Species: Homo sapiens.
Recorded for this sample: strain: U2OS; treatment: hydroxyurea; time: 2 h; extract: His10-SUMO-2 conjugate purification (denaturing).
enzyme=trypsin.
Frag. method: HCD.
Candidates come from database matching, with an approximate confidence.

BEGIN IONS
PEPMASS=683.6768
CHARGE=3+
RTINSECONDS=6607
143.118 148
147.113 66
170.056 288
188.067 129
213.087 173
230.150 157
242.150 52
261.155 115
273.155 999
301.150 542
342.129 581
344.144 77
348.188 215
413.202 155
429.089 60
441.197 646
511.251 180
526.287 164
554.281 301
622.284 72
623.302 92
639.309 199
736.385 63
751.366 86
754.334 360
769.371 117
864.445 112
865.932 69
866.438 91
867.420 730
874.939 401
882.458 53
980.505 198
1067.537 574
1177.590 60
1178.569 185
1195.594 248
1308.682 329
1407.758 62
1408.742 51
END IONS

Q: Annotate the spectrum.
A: a3 273.16; y7 867.42; int(PDEV) 441.20; int(PDE) 342.13; y9 1067.54; b3 301.15; y15++ 874.94; y6 754.33; y11 1308.68; int(PDEVL) 554.28; b2-H2O 170.06; y10 1195.59; y3 348.19; y5 639.31; y8 980.51; y10-NH3 1178.57; y4 511.25; int(PD) 213.09; b2 188.07; y2 261.16; y15-H2O++ M+1 866.44; int(DEV) 344.14; y5-NH3 622.28; y15-H2O++ 865.93; y1 147.11; y12 1407.76; y10-H2O 1177.59; int(LQ) 242.15

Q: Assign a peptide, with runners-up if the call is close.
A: [Carbamyl]-SGIPDEVLQSILDQYSNK (firm)

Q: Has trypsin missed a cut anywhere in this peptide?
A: There are none.

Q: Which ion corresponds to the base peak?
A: The identity of the m/z 273.155 peak is a3: the first 3 residues (SGI), charge 1+, minus CO.